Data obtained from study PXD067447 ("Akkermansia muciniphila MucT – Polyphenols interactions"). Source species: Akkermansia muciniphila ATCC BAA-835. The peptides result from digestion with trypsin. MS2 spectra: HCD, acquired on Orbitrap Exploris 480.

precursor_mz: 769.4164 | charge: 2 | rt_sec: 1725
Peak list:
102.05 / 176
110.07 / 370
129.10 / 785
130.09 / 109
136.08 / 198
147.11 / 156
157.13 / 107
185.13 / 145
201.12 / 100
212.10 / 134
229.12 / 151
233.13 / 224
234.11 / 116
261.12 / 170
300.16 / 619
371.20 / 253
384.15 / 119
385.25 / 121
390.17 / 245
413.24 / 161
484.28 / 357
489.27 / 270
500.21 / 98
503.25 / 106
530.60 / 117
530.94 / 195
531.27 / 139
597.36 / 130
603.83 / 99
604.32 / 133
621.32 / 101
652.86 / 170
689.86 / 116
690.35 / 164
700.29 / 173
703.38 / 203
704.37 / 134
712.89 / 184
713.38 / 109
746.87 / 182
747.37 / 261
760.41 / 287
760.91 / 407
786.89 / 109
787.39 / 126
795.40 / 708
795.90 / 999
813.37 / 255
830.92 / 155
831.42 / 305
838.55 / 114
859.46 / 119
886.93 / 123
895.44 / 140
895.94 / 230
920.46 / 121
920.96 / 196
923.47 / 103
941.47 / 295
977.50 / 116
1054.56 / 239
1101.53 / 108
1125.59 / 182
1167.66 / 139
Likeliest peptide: IADLALKLAEEHTN [almost certain]
PTMs: none | Precursor error: +2.3 ppm | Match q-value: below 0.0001 | From protein: Monogalactosyldiacylglycerol synthase (Amuc_0973, B2UQS0) | Position in protein: 362-375 | Species: Akkermansia muciniphila | Observed mass: 1536.818 Da
Peaks accounted for: 300.16 is b3, 760.91 is p-NH3++, 110.07 is imm. H, 484.28 is b5, 941.47 is y8, 760.41 is p-H2O++, 813.37 is y7, 1054.56 is y9, 703.38 is b13++, 1125.59 is y10, 102.05 is imm. E, 700.29 is y6, 652.86 is b12++, 413.24 is b4, 185.13 is b2, 1167.66 is b11, 597.36 is b6, 385.25 is a4, 234.11 is y2, 157.13 is a2, 923.47 is y8-H2O, 500.21 is y4